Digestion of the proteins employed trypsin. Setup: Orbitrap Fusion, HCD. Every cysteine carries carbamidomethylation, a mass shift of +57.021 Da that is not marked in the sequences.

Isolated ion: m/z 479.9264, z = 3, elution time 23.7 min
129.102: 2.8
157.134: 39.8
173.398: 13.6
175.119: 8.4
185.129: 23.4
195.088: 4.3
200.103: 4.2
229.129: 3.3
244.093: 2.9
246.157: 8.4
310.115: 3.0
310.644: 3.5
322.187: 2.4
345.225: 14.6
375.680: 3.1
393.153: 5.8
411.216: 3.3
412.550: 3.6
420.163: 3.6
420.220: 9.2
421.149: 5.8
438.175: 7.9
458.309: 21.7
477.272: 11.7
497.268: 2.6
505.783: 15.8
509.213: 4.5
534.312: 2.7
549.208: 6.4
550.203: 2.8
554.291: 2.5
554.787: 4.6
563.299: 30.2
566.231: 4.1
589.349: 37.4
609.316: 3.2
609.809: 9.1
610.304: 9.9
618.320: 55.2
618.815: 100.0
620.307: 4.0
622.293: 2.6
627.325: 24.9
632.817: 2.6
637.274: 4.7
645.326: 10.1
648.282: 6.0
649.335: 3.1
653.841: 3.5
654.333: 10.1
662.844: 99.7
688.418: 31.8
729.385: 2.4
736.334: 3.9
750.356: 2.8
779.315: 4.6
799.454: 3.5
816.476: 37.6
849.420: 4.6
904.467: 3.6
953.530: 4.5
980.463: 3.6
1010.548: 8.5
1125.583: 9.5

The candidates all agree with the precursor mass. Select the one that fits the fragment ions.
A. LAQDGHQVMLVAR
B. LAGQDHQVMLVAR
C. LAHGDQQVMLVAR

Final answer: A, LAQDGHQVMLVAR. Ion matches (b and y): 21 for A, 17 for B and 16 for C.

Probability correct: 99%
Interpreted peaks: 618.82 (y11-NH3++); 662.84 (y12++); 618.32 (y11-H2O++); 157.13 (a2); 816.48 (y7); 589.35 (y5); 688.42 (y6); 563.30 (y10++); 627.33 (y11++); 185.13 (b2); 458.31 (y4); 505.78 (y9++); 345.23 (y3); 477.27 (y8++); 654.33 (y12-NH3++); 1125.58 (y10); 1010.55 (y9); 175.12 (y1); 246.16 (y2); 438.18 (int QDGH); 554.79 (y10-NH3++); 849.42 (b8); 953.53 (y8); 195.09 (int GH); 200.10 (int AQ); 980.46 (b9); 653.84 (y12-H2O++); 799.45 (y7-NH3); 229.13 (y2-NH3); 375.68 (b7++); 310.12 (int DGH); 244.09 (int QD); 750.36 (b7); 497.27 (y9-NH3++); 622.29 (b6); 554.29 (y10-H2O++)